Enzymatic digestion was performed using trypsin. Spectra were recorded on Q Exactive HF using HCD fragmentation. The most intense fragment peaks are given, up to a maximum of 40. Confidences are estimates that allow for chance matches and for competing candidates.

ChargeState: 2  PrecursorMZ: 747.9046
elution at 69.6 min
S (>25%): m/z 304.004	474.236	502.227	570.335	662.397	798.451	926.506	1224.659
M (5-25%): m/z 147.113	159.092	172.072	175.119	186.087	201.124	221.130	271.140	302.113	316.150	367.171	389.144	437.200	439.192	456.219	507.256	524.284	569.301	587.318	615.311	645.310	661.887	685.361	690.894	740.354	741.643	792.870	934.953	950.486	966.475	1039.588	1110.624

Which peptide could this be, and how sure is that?
NGVNALQLDPALNR
Confidence: very high, 99%
Next best: -

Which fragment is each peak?
172.07 b2; 175.12 y1; 186.09 NA internal; 271.14 b3; 367.17 b4-H2O; 439.19 b5-NH3; 456.22 b5; 569.30 b6; 570.34 y5; 685.36 y6; 798.45 y7; 926.51 y8; 1039.59 y9; 1110.62 y10; 1224.66 y11

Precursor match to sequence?
Calc. m/z 747.9048, error -0.3 ppm.